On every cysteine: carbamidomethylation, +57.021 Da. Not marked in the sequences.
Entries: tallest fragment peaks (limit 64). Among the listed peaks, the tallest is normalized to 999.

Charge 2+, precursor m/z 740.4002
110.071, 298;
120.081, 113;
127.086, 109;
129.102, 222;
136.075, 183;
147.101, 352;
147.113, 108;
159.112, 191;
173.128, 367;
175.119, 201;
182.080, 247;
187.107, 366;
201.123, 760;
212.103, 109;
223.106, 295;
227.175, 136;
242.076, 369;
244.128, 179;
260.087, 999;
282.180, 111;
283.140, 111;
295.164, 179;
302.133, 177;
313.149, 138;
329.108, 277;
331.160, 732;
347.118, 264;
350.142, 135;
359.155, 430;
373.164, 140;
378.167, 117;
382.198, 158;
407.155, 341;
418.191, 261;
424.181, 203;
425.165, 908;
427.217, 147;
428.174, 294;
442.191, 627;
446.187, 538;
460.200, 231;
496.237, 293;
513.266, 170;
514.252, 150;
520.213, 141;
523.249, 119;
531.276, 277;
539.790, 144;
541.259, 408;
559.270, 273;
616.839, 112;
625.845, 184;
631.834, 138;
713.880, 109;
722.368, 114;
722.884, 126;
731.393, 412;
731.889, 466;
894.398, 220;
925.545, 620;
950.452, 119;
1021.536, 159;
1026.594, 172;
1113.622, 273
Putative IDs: {"QTHSTPVLLAAGER": "90%"}
Modified residues: none; Formula: C63H106N20O21; Theoretical neutral mass: 1478.7841 Da; Share of listed intensity explained: 17%; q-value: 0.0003; Specificity: one end was not made by the enzyme
Assigned peaks: y9 = 925.545; parent-NH3++ = 731.889; parent-H2O++ = 731.393; imm(H) = 110.071; y11 = 1113.622; y1 = 175.119; y12++ = 625.845; y10 = 1026.594; b3-NH3 = 350.142; y12-H2O++ = 616.839; b2-H2O = 212.103

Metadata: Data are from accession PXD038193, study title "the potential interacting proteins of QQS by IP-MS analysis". The sample was taken from Arabidopsis thaliana. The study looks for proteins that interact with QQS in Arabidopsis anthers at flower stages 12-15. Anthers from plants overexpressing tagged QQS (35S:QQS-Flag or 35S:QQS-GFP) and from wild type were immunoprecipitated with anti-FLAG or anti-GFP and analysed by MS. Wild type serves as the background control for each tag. The sample: material: anthers; time: flower stage 12-15; genotype: wild type; extract: anti-FLAG immunoprecipitation. The digestion used trypsin. Acquired on LTQ with HCD.